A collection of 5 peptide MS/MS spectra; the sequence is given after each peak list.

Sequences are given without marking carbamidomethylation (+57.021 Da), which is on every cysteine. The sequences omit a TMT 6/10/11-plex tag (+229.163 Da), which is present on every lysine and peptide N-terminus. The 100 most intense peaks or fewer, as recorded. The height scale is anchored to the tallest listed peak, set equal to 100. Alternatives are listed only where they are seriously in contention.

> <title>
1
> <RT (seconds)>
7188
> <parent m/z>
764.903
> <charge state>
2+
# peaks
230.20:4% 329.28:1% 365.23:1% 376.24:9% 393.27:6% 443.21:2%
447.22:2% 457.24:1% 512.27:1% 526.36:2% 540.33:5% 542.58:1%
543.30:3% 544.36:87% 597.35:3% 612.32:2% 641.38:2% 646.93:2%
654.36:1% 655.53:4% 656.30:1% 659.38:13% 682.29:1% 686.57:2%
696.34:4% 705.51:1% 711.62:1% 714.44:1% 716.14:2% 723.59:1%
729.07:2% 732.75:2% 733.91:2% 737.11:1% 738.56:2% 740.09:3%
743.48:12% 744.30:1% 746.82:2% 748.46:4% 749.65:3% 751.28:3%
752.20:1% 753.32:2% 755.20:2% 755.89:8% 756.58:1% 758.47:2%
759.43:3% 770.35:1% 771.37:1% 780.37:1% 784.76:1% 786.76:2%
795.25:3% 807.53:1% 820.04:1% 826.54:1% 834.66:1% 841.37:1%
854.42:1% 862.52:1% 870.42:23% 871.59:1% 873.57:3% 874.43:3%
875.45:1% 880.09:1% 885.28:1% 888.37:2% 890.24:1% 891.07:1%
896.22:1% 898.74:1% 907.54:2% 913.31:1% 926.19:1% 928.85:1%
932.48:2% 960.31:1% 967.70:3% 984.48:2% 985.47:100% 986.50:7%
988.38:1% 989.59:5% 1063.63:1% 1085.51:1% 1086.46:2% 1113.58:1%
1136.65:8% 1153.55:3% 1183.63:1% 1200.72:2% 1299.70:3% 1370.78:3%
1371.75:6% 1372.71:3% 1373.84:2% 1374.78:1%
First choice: YFGGTDDPAK
Confidence: almost certain
Modifications: only the fixed ones
Taxon: Rattus norvegicus
Neutral mass: 1527.791 Da
Assigned peaks:
376.24 → y1
544.36 → y3
659.38 → y4
989.59 → y8
1136.65 → y9
393.27 → b1
540.33 → b2
597.35 → b3
870.42 → b6
985.47 → b7
1153.55 → b9
755.89 → p-H2O++
871.59 → b6 13C
986.50 → b7 13C

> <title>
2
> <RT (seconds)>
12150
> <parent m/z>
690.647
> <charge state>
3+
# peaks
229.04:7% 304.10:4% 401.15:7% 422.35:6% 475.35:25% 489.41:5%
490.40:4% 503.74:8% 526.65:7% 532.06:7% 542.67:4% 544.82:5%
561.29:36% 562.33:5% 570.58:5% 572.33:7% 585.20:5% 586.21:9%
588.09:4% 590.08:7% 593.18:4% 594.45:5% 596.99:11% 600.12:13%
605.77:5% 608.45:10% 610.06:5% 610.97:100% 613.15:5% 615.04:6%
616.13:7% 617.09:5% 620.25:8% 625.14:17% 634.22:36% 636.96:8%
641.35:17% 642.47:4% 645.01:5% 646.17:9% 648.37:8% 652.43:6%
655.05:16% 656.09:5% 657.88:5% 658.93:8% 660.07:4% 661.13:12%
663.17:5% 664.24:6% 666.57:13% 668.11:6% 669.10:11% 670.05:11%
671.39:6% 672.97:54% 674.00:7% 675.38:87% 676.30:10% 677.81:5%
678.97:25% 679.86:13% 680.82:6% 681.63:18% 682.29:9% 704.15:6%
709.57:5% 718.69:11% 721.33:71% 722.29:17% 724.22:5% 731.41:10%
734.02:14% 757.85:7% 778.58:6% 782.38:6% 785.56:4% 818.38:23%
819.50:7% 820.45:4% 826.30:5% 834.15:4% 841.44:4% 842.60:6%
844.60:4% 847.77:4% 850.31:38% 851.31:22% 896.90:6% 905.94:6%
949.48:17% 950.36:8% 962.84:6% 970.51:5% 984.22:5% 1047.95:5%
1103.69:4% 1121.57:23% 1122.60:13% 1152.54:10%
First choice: TVCVEMGDVESPFENQ
Confidence: highly likely
Modifications: only the fixed ones
Taxon: Rattus norvegicus
Neutral mass: 2068.919 Da
Assigned peaks:
634.22 → y5
721.33 → y6
850.31 → y7
818.38 → b5
561.29 → b8++
610.97 → b9++
675.38 → b10++
718.69 → b11++
572.33 → b3-H2O
671.39 → b4-H2O
666.57 → b10-H2O++
949.48 → y8 or b6
1121.57 → b8 or y10
722.29 → y6 13C
819.50 → b5 13C
851.31 → y7 13C

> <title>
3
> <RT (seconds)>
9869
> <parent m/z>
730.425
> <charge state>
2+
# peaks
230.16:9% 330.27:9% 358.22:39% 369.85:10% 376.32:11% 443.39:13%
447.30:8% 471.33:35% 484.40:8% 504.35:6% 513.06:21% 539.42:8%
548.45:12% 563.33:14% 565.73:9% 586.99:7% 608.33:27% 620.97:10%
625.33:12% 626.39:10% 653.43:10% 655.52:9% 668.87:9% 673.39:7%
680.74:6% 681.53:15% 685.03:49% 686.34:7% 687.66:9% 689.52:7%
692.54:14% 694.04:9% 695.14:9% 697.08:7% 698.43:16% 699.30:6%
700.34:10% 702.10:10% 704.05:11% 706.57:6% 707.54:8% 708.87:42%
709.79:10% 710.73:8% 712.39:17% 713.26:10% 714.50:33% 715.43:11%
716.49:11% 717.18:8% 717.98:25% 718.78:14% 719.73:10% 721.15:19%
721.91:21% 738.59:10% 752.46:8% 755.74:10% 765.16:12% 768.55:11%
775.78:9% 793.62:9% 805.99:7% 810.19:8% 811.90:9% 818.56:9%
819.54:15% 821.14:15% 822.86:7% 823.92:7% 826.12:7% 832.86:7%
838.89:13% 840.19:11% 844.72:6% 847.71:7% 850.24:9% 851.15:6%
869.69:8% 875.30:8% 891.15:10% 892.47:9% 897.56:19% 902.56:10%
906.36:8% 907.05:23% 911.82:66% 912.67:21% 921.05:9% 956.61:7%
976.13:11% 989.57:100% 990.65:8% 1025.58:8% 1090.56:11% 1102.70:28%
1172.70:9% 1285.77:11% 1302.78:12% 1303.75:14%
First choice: QIPLSEQFLR
Confidence: almost certain
Modifications: only the fixed ones
Taxon: Rattus norvegicus
Neutral mass: 1458.835 Da
Assigned peaks:
563.33 → y4
692.54 → y5
892.47 → y7
989.57 → y8
1102.70 → y9
358.22 → b1
471.33 → b2
681.53 → b4
768.55 → b5
897.56 → b6
1025.58 → b7
1172.70 → b8
1285.77 → b9
330.27 → a1
443.39 → a2
653.43 → a4
990.65 → y8 13C

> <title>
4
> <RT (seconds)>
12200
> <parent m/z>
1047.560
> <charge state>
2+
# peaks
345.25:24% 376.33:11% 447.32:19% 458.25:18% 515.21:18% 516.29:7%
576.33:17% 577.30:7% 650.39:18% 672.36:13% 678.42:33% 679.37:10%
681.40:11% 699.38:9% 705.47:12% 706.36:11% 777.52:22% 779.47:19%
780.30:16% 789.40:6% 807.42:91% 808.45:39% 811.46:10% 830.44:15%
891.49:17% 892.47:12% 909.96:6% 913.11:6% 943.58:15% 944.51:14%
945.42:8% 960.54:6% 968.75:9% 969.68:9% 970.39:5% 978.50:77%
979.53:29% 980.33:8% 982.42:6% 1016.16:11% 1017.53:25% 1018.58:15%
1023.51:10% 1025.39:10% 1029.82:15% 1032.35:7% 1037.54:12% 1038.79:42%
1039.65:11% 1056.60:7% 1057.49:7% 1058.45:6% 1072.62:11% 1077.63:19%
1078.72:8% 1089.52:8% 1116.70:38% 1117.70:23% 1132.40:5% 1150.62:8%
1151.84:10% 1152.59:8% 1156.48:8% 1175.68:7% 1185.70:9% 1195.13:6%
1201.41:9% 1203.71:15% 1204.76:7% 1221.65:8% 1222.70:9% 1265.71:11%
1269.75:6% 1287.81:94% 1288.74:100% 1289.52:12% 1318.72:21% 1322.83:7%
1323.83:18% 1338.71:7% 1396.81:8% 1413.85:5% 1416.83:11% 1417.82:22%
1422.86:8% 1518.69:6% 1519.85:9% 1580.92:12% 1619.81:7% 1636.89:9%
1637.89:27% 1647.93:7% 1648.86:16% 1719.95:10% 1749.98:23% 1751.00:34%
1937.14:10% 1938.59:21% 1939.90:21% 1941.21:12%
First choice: DLGYEPLVSWEEAK
Confidence: almost certain
Modifications: only the fixed ones
Neutral mass: 2093.105 Da
Assigned peaks:
376.33 → y1
447.32 → y2
576.33 → y3
705.47 → y4
891.49 → y5
978.50 → y6
1077.63 → y7
1287.81 → y9
1416.83 → y10
1636.89 → y12
1749.98 → y13
345.25 → b1
458.25 → b2
515.21 → b3
678.42 → b4
807.42 → b5
1017.53 → b7
1116.70 → b8
1203.71 → b9
1518.69 → b11
1647.93 → b12
960.54 → y6-H2O
1269.75 → y9-H2O
789.40 → b5-H2O
1185.70 → b9-H2O
650.39 → a4
779.47 → a5
1175.68 → a9
1038.79 → p-H2O++
516.29 → b3 13C
577.30 → y3 13C
679.37 → b4 13C
808.45 → b5 13C
892.47 → y5 13C
979.53 → y6 13C
1018.58 → b7 13C
1078.72 → y7 13C
1117.70 → b8 13C
1204.76 → b9 13C

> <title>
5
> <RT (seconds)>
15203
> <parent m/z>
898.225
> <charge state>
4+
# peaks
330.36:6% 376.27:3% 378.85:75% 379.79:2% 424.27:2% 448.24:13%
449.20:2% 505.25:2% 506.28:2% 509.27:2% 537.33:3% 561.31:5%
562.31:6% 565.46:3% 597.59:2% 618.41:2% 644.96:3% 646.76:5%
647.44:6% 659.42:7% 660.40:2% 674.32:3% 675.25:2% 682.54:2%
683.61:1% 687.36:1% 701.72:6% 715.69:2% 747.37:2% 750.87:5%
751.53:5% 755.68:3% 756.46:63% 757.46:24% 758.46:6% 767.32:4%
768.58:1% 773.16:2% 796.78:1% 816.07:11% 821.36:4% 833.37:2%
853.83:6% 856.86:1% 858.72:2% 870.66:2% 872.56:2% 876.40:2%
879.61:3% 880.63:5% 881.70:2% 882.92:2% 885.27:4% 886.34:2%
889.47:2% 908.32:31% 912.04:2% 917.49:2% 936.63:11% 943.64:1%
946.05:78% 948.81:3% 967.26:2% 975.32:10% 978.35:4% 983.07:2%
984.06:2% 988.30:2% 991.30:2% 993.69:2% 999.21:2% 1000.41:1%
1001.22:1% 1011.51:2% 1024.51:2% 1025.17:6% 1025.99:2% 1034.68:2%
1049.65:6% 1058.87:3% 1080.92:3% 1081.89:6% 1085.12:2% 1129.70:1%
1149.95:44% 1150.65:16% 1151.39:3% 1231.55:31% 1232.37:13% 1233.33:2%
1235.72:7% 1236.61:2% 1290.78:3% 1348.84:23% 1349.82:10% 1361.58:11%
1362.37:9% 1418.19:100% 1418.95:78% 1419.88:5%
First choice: ALIDMYAEGVADLDEIVLHYPYIPPGEK
Confidence: almost certain
Modifications: only the fixed ones
Taxon: Rattus norvegicus
Neutral mass: 3588.871 Da
Assigned peaks:
376.27 → y1
505.25 → y2
562.31 → y3
659.42 → y4
756.46 → y5
378.85 → y5++
936.63 → b6
975.32 → b16++
1231.55 → b20++
1361.58 → b22++
1418.19 → b23++
1149.95 → y18++ or b19++
660.40 → y4 13C
757.46 → y5 13C

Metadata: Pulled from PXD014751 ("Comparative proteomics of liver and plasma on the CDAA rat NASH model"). In terms of species, the sample is from Rattus norvegicus. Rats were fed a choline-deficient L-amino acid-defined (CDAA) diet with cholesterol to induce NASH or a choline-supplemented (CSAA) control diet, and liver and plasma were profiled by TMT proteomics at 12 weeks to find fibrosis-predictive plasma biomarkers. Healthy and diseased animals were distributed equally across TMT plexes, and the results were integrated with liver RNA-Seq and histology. Conditions of this sample: strain: Han Wistar (RjHan:WI); time: 12 weeks on diet; diet: CDAA and CSAA animals mixed in one TMT plex. The proteins underwent trypsin digestion. Recorded with CID fragmentation (instrument: Orbitrap Fusion Lumos). MS2 resolution: low (0.5 m/z tolerance).